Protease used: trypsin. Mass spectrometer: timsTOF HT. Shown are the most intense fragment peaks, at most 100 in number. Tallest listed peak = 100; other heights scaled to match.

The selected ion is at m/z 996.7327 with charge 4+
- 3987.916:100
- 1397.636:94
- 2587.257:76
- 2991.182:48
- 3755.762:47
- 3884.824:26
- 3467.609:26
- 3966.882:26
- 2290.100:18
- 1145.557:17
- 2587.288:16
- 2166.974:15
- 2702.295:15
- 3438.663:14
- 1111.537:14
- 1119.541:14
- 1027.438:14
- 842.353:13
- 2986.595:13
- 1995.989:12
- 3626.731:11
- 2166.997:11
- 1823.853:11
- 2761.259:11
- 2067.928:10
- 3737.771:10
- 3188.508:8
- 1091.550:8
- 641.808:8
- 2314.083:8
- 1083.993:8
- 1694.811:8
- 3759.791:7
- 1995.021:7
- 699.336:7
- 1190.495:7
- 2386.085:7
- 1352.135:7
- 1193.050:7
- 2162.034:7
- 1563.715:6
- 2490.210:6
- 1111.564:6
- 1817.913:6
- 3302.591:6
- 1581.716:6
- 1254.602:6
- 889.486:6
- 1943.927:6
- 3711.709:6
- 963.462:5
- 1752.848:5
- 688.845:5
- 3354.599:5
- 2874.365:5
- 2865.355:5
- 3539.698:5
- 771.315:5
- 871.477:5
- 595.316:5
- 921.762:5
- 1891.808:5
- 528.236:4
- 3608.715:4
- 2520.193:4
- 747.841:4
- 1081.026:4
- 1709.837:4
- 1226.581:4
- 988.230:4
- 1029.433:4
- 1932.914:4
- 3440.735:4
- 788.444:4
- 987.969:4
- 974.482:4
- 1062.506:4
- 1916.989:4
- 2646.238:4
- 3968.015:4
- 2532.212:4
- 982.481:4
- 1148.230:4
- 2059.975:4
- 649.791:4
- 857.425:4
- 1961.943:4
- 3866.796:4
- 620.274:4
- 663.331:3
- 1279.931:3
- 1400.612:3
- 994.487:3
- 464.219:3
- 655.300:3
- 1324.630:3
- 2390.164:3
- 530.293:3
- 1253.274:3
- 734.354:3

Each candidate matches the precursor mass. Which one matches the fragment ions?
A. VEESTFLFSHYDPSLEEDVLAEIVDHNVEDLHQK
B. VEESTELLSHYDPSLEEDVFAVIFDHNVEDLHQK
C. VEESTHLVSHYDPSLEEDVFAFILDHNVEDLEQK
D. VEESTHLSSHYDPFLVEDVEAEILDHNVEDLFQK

C

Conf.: 99%
Annotation:
b5-H2O: 528.236
b11²⁺: 641.808
b13²⁺: 747.841
y8: 974.482
b9: 982.481
y18²⁺: 1081.026
b19²⁺: 1083.993
a10: 1091.550
y9: 1111.537
b10: 1119.541
y19²⁺: 1145.557
b21²⁺: 1193.050
y10: 1226.581
b33³⁺: 1279.931
b12: 1397.636
b14-H2O: 1563.715
b14: 1581.716
b15: 1694.811
y15: 1817.913
b16: 1823.853
y16: 1916.989
b18: 2067.928
b19: 2166.974
y19: 2290.100
b20: 2314.083
y21: 2490.210
y22: 2587.257
y23: 2702.295
y24: 2865.355
y27: 3188.508
y29: 3438.663
b30: 3467.609
y30: 3539.698
y31-H2O: 3608.715
y31: 3626.731
y32-H2O: 3737.771
y32: 3755.762
y33-H2O: 3866.796
y33: 3884.824